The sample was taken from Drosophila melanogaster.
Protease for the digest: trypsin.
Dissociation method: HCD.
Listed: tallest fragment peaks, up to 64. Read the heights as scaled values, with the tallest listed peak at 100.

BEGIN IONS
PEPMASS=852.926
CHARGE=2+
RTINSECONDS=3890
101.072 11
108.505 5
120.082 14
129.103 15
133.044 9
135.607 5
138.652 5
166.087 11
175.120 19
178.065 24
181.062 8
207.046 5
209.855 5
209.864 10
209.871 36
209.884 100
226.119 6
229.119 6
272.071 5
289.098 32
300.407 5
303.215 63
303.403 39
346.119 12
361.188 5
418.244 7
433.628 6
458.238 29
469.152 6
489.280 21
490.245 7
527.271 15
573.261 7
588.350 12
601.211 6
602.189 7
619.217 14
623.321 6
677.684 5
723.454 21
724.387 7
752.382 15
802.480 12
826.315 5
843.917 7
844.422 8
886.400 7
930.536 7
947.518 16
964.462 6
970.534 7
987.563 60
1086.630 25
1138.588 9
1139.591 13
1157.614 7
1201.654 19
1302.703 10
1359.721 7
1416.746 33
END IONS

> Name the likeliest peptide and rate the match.
C(cam)QGGTDVGQTLVADKR
ID confidence: 99%

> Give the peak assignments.
175.120 = y1; 303.215 = y2; 418.244 = y3; 489.280 = y4; 588.350 = y5; 802.480 = y7; 930.536 = y8; 987.563 = y9; 1086.630 = y10; 1201.654 = y11; 1302.703 = y12; 1359.721 = y13; 1416.746 = y14; 289.098 = b2; 346.119 = b3; 619.217 = b6; 970.534 = y9-NH3; 272.071 = b2-NH3; 601.211 = b6-H2O; 602.189 = b6-NH3; 133.044 = a1; 843.917 = prec-H2O^2; 101.072 = imm. Q; 844.422 = prec-H2O^2 isotope

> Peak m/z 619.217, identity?
You are looking at b6 at m/z 619.217, which corresponds to the first 6 residues (CQGGTD), charge 1+.

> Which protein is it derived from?
aldehyde dehydrogenase (NAD(+)) (Aldh7A1, Q8SXQ1), residues 248 to 263.

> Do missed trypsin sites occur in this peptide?
1, after K15.